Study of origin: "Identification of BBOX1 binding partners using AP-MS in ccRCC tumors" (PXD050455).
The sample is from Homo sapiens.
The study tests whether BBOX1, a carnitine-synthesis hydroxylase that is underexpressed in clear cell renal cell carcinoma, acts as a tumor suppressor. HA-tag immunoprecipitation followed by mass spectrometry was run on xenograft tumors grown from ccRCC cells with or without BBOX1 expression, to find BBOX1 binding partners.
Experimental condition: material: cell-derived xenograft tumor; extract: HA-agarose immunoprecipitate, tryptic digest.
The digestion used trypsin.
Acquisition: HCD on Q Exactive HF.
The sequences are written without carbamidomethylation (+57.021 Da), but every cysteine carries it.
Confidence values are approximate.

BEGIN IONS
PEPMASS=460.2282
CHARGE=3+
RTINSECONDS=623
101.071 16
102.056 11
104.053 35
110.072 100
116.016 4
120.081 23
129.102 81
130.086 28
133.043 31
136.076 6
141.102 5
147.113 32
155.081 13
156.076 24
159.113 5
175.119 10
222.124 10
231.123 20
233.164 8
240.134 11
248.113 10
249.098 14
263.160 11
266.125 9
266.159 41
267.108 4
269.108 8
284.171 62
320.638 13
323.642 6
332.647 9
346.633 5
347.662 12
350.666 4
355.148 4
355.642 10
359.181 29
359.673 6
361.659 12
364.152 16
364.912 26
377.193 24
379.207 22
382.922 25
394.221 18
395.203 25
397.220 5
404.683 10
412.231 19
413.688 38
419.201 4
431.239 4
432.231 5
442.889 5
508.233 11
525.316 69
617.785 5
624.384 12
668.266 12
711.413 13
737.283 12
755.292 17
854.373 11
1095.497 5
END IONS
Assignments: y1 = 147.113, y2 = 284.171, y3 = 412.231, y4 = 525.316, y4++ = 263.160, y5 = 624.384, y6 = 711.413, b2 = 240.134, b3 = 377.193, b4 = 508.233, b5 = 668.266, b6 = 755.292, b7 = 854.373, b9 = 1095.497, y1-H2O = 129.102, y1-NH3 = 130.086, y2-H2O = 266.159, y3-H2O = 394.221, y3-NH3 = 395.203, b2-H2O = 222.124, b3-H2O = 359.181, b6-H2O = 737.283, int QH = 266.125, int HM = 269.108, int LQH = 379.207, immonium Q = 101.071, immonium M = 104.053, immonium H = 110.072, immonium C(cam) = 133.043
Leading candidate: [Gln->pyro-Glu]-QKHMCSVLQHK (0.99)
Chemical formula: C58H95N19O16S2
Explained intensity: 67%
Bond coverage: 9 of 10
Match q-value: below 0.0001
Source protein: Leucine-rich repeat flightless-interacting protein 2 (LRRFIP2, Q9Y608)
Species: Homo sapiens